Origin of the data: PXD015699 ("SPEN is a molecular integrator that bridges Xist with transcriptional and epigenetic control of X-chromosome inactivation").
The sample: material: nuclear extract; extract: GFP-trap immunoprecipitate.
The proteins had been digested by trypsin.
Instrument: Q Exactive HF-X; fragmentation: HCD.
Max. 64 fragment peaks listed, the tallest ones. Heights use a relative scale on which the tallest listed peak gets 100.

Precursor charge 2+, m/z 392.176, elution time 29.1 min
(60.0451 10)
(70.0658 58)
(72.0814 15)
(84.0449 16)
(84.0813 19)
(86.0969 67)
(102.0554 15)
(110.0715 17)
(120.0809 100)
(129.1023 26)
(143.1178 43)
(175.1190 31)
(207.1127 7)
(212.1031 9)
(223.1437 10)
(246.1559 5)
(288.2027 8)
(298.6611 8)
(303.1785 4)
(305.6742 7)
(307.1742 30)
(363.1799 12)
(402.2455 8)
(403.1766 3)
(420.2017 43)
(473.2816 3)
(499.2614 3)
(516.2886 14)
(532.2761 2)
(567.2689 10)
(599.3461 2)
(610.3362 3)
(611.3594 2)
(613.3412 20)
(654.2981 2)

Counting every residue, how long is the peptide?
It contains 7 residues.

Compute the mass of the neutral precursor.
Taking the proton mass 1.00728 off the m/z and then multiplying by 2 gives 782.337 Da.

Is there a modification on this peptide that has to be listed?
No modifications to list.

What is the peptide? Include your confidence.
- ESFGGMR (high)

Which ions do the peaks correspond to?
  120.0809 Imm-F
  420.2017 y4+
  175.1190 y1+
  84.0449 Imm-E-H2O
  102.0554 a1+
  363.1799 y3+
  60.0451 Imm-S
  567.2689 y5+
  403.1766 y4-NH3+
  654.2981 y6+

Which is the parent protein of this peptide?
Cleavage and polyadenylation specificity factor subunit 1 (Cpsf1, Q9EPU4), residues 1287 to 1293.

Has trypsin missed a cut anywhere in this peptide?
There are none.